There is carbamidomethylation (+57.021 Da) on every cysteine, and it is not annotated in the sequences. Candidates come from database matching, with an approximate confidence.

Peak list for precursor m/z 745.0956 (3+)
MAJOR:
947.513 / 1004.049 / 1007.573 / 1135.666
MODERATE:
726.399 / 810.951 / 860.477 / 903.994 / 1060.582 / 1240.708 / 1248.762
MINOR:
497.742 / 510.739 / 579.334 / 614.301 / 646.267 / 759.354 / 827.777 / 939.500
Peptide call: LLISSVEDQLKPALFYLQR
How sure: 99%
Not ruled out: none found
Modified residues: none; Calculated monoisotopic mass: 2232.2518 Da; Precursor mass error: +5.9 ppm; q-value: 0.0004; Residues whose order the peaks leave open: E7-Q9, P12-L14, Y16-R19
Ions assigned: 579.334: y4, 726.399: y5, 810.951: y13(2+), 860.477: y14(2+), 903.994: y15(2+), 947.513: y16(2+), 1004.049: y17(2+), 1007.573: y8, 1060.582: y18(2+), 1135.666: y9, 1248.762: y10

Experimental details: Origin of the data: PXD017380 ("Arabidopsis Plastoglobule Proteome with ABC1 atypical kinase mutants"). organism=Arabidopsis thaliana. Sample conditions: strain: Col-0; time: 2.5 weeks growth; medium: soil, 16 hour photoperiod. The proteins underwent trypsin digestion. Source instrument: Q Exactive.